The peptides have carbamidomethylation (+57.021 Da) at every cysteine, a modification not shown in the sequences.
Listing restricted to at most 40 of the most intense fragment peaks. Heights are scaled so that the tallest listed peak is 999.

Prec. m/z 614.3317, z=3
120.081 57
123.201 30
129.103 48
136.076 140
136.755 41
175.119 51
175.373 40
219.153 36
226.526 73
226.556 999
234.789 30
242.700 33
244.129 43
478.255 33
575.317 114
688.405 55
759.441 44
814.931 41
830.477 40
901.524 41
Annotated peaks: y1 +R at 175.119 | y5 at 575.317 | y6 +I at 688.405 | y7 +A at 759.441 | y8 +A at 830.477 | y9 +A at 901.524 | imm. Y at 136.076
Assignment: YSLGLDKYAAAIETAVR
How sure: 90%
PTMs: none
Formula: C83H133N21O26
Monoisotopic mass: 1839.9731 Da
Bond coverage: 6 of 16
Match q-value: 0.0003
Source protein: 3-isopropylmalate dehydrogenase (FOMPIDRAFT_1025558, S8FBQ9)
Precursor neutral mass: 1839.973 Da

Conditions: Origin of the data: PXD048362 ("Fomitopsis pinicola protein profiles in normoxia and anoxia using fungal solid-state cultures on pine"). Organism(s): Fomitopsis pinicola. The protease here was trypsin. The experiment used Orbitrap Exploris 480 as its mass spectrometer.